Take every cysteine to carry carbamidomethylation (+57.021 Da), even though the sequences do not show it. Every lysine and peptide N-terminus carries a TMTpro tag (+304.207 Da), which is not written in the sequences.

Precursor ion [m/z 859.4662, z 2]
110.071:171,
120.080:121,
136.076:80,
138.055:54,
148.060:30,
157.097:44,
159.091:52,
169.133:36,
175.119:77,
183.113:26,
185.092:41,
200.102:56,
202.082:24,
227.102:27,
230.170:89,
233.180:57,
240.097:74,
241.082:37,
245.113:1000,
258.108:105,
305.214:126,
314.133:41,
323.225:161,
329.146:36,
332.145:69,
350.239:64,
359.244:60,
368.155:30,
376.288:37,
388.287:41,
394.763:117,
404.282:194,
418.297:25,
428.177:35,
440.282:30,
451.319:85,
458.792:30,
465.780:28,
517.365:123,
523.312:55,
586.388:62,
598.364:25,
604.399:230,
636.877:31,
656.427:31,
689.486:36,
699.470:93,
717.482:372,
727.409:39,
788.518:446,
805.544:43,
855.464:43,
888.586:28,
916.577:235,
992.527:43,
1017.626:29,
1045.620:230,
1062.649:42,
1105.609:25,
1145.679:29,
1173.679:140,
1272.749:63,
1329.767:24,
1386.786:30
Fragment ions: {"148.060": "y1", "157.097": "VG internal", "185.092": "SP internal", "200.102": "AQ internal", "202.082": "GGS internal", "227.102": "y2-H2O", "240.097": "QE-H2O internal", "245.113": "y2", "258.108": "QE internal", "305.214": "tag ion", "314.133": "y3-H2O", "329.146": "AQE internal", "332.145": "y3", "376.288": "a1", "404.282": "b1", "428.177": "y5-H2O", "517.365": "b2", "586.388": "b3-H2O", "604.399": "b3", "689.486": "a4", "699.470": "b4-H2O", "717.482": "b4", "788.518": "b5", "888.586": "a6", "916.577": "b6", "1017.626": "a7", "1045.620": "b7", "1145.679": "a8", "1173.679": "b8", "1272.749": "b9", "1329.767": "b10", "1386.786": "b11"}
ID: VLSLAQEQVGGSPE, 99%
Mods: only the fixed ones | Matched intensity: 69% | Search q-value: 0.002 | Observed mass: 1716.918 Da | Specificity: one end was not made by the enzyme | Residues whose order the peaks leave open: none

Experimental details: The sample is from Homo sapiens. Cleaved with trypsin. Peptides were fragmented with HCD and the spectra were recorded on Orbitrap Exploris 480.